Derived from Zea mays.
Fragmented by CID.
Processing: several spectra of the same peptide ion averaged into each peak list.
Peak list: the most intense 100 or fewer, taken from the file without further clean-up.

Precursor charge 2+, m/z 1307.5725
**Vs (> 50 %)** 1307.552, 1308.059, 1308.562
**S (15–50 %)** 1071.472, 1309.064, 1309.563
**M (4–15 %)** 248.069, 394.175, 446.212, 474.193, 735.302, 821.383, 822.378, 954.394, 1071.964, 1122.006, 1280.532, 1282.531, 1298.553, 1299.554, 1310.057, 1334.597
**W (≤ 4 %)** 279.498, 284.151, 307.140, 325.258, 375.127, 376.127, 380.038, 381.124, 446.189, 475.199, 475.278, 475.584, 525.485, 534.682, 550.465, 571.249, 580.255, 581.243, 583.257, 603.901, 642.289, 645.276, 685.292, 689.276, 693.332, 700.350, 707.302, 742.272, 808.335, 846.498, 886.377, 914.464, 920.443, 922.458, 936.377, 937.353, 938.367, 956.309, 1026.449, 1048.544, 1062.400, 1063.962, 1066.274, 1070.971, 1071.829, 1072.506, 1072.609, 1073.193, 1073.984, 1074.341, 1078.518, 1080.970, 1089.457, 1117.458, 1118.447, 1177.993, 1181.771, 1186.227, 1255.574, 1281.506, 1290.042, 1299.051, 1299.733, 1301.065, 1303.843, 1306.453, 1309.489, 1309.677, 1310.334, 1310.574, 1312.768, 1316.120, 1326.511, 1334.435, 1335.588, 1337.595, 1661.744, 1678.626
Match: C[Carbamidomethyl]VDVPYGYYYN[Deamidated]GNQVQLWSC[Carbamidomethyl]K
Probability correct: 0.80
Next best: C[Carbamidomethyl]VDVPYGYYYNGN[Deamidated]QVQLWSC[Carbamidomethyl]K (confidence 0.15)
Localization is not certain.
Annotation under the best match: y2 = 307.14, y3 = 394.18, y4 = 580.26, y5 = 693.33, y6 = 821.38, y7 = 920.44, y8 = 1048.54, y11 = 1334.60, y17^2 = 1070.97, y19^2 = 1177.99, b3 = 375.13, b4 = 474.19, b5 = 571.25, b8 = 954.39, b9 = 1117.46, b10 = 1280.53, b8-H2O = 936.38, a9 = 1089.46, precursor-H2O^2 = 1298.55, precursor^2 = 1307.55, b4 isotope = 475.20, y6 isotope = 822.38, b9 isotope = 1118.45, precursor-H2O^2 isotope = 1299.05, precursor^2 isotope = 1308.06, precursor^2 2nd isotope = 1308.56, precursor^2 3rd isotope = 1309.06, y11 isotope = 1335.59